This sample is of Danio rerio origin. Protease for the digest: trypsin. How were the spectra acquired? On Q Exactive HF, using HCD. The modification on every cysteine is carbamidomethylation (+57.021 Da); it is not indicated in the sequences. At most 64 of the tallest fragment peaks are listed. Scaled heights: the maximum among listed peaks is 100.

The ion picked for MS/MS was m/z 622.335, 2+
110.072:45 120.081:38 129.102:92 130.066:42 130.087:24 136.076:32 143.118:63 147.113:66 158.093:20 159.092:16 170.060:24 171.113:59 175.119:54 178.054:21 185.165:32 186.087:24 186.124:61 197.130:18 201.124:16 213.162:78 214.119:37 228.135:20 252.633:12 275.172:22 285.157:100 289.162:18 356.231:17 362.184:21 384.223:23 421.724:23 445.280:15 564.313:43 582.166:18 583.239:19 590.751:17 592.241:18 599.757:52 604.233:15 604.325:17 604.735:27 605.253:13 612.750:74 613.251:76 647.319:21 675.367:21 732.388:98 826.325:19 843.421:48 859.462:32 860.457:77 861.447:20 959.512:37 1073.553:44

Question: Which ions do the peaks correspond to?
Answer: 147.113 y_1 | 445.280 y_4 | 675.367 y_6 | 732.388 y_7 | 860.457 y_8 | 959.512 y_9 | 1073.553 y_10 | 171.113 b_2 | 285.157 b_3 | 384.223 b_4 | 129.102 y_1-H2O | 130.087 y_1-NH3 | 843.421 y_8-NH3 | 421.724 y_8-H2O(2+) | 143.118 a_2 | 356.231 a_4

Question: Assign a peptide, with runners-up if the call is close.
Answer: AVNVQGTENAIK - very strong, 99%